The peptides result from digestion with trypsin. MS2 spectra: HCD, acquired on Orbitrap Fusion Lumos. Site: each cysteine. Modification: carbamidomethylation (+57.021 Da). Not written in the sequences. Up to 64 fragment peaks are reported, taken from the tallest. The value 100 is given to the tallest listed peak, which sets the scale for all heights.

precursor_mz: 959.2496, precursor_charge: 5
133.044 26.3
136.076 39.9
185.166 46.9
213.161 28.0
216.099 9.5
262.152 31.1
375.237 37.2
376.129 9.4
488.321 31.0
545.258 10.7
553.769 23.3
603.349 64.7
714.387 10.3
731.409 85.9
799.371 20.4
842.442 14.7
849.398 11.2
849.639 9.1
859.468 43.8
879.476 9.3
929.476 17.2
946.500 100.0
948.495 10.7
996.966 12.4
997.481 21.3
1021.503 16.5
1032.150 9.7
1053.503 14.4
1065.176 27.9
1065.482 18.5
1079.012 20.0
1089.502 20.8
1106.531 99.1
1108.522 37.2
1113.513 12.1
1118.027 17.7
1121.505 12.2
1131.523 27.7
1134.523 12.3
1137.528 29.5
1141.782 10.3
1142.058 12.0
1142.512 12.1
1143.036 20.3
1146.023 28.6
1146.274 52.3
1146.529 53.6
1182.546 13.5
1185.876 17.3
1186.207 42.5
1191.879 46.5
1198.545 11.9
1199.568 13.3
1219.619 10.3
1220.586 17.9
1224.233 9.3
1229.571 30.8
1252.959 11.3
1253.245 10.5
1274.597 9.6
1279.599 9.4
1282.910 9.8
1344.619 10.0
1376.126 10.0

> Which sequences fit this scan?
LVMDVAHIHEECCKGNVLECLQDGERVMSYICSQQDILSR
Estimated confidence: near certain
Lower-ranked matches: none found

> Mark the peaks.
262.152 is y2 +SR, 375.237 is y3 +L, 488.321 is y4 +I, 603.349 is y5 +D, 731.409 is y6 +Q, 859.468 is y7 +Q, 946.500 is y8 +S, 1106.531 is y9 +C, 553.769 is y9^2+, 1219.619 is y10 +I, 1021.503 is y17^2+, 1079.012 is y18^2+ +D, 1143.036 is y19^2+ +Q, 1279.599 is y21^2+ +CL, 213.161 is b2 +LV, 879.476 is b8, 996.966 is b17^2+, 1053.503 is b18^2+ +L, 1118.027 is b19^2+ +E, 1376.126 is b23^2+, 1108.522 is b28^3+, 1137.528 is b29^3+ +S, 1191.879 is b30^3+ +Y, 1229.571 is b31^3+ +I, 1282.910 is b32^3+ +C, 714.387 is y6-17, 842.442 is y7-17, 929.476 is y8-17, 1089.502 is y9-17, 545.258 is y9-17^2+, 1134.523 is y19-17^2+, 185.166 is a2, 216.099 is internal SQ, 376.129 is internal CSQ, 133.044 is immonium C(cam), 136.076 is immonium Y

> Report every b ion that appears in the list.
b2, b8, b17, b18, b19, b23, b28, b29, b30, b31 and b32.

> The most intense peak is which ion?
That's y8 at m/z 946.500, in other words the last 8 residues (SQQDILSR), charge 1+.

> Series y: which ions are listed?
y2, y3, y4, y5, y6, y7, y8, y9, y10, y17, y18, y19 and y21.

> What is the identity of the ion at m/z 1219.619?
What appears at m/z 1219.619 is y10, namely the last 10 residues (ICSQQDILSR), charge 1+.